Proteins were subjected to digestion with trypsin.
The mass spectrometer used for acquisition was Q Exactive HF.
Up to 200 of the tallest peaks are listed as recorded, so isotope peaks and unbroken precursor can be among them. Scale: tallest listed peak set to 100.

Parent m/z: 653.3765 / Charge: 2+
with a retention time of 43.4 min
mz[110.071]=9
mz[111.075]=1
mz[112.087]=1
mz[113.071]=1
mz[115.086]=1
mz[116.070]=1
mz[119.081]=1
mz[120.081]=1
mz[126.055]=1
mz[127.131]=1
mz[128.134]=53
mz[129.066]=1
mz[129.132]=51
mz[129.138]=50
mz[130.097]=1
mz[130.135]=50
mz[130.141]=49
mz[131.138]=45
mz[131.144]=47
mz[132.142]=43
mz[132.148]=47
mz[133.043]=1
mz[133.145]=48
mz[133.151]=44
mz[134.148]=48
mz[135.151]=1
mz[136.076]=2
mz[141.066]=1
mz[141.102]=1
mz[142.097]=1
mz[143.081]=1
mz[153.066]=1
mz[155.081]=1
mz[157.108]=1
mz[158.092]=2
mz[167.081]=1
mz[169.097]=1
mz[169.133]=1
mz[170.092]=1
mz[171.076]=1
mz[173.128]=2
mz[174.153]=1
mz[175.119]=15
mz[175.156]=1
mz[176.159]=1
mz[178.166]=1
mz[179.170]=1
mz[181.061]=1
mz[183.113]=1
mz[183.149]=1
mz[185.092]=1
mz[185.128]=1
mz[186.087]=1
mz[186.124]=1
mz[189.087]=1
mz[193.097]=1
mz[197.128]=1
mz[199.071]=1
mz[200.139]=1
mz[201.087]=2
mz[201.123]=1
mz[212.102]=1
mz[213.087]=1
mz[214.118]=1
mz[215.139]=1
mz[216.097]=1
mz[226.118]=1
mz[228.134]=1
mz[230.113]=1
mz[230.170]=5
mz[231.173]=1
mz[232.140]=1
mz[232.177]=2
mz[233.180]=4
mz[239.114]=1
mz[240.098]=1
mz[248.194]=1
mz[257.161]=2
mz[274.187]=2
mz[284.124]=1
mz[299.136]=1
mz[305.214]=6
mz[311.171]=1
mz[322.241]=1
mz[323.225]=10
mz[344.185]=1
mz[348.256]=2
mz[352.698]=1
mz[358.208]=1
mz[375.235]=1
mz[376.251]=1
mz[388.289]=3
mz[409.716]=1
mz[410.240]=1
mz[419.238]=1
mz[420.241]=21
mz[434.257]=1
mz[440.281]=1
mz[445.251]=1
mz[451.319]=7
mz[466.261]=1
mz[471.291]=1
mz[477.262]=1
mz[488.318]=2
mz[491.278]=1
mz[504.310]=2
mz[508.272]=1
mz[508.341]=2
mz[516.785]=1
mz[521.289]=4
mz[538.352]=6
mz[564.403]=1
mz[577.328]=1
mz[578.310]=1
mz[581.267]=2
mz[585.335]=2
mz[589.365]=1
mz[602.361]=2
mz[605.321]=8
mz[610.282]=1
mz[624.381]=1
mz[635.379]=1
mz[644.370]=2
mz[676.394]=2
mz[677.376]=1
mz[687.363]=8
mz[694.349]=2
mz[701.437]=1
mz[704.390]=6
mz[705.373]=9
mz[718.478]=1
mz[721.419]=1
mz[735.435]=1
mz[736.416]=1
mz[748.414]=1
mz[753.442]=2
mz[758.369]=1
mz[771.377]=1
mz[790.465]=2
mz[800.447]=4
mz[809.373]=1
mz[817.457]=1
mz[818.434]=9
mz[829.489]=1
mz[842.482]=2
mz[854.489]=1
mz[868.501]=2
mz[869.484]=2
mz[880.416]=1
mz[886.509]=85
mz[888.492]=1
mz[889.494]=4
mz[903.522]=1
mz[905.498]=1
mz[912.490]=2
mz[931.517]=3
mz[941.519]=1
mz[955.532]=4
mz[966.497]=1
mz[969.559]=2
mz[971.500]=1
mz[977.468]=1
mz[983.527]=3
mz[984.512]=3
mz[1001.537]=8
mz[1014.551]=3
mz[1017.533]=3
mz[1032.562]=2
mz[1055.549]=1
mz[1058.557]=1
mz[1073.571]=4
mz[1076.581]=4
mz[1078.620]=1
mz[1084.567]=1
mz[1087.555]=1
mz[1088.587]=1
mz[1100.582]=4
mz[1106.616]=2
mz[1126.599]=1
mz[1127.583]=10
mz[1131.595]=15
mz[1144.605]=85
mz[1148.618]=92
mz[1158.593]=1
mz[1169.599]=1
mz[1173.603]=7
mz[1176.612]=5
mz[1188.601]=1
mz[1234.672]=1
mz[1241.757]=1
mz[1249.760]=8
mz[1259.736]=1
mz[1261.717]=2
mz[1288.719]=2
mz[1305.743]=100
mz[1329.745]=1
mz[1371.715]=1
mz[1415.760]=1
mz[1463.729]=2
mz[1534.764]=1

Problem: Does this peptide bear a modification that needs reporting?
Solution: Yes, it is modified: a TMTpro tag on the N-terminus and deamidation on N1.

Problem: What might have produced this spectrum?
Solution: (tmtpro)-N(deam)GQVNLTVR
Confidence: almost certain

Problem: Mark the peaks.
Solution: 175.119 = y1, 274.187 = y2, 375.235 = y3, 488.318 = y4, 602.361 = y5, 829.489 = y7, 886.509 = y8, 420.241 = b1, 477.262 = b2, 605.321 = b3, 704.390 = b4, 818.434 = b5, 931.517 = b6, 1032.562 = b7, 157.108 = y1-H2O, 158.092 = y1-NH3, 257.161 = y2-NH3, 358.208 = y3-NH3, 471.291 = y4-NH3, 585.335 = y5-NH3, 868.501 = y8-H2O, 869.484 = y8-NH3, 687.363 = b4-NH3, 1014.551 = b7-H2O, 577.328 = a3, 676.394 = a4, 903.522 = a6, 644.370 = parent-H2O++, 1305.743 = parent, 112.087 = immonium R-NH3, 305.214 = whole tag, 127.131 = reporter ion, 128.134 = reporter ion, 129.132 = reporter ion, 129.138 = reporter ion, 130.135 = reporter ion, 130.141 = reporter ion, 131.138 = reporter ion, 131.144 = reporter ion, 132.142 = reporter ion, 132.148 = reporter ion, 133.145 = reporter ion, 133.151 = reporter ion, 134.148 = reporter ion, 135.151 = reporter ion

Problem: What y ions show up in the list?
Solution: y1, y2, y3, y4, y5, y7 and y8.

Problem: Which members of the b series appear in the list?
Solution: b1, b2, b3, b4, b5, b6 and b7.

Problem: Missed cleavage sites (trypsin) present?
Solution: It has none.